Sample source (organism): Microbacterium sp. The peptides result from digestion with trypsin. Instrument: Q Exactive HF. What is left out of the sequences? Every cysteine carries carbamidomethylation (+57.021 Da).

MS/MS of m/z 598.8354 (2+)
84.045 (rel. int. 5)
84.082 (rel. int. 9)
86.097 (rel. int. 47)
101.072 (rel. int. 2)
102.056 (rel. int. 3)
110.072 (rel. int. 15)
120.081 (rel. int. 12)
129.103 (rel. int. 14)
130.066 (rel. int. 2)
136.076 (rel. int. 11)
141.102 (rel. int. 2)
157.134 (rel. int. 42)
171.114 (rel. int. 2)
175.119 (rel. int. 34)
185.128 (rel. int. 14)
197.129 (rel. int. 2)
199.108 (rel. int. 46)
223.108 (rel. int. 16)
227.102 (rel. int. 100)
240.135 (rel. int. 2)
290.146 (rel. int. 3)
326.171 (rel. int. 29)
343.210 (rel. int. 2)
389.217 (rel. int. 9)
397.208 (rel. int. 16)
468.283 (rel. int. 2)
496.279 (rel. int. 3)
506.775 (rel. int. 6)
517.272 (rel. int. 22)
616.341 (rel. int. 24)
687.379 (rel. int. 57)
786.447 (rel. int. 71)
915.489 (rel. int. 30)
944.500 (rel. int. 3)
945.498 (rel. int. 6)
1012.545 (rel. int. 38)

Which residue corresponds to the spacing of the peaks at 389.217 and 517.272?
Delta = 128.055; match: glutamine (Q) (residue mass 128.059).

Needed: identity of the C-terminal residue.
The residue is arginine (R).

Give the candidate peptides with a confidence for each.
ALPEVAVQVDR
P(correct): 99%

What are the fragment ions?
- int PE, 227.102
- y7, 786.447
- y6, 687.379
- immonium L/I, 86.097
- int PE-CO, 199.108
- a2, 157.134
- y9, 1012.545
- y1, 175.119
- y8, 915.489
- int PEV, 326.171
- y5, 616.341
- y4, 517.272
- int PEVA, 397.208
- b2, 185.128
- y3, 389.217
- y9^2, 506.775
- immonium E-H2O, 84.045
- int PEVAV, 496.279
- immonium E, 102.056
- y2, 290.146
- int VA, 171.114
- immonium Q, 101.072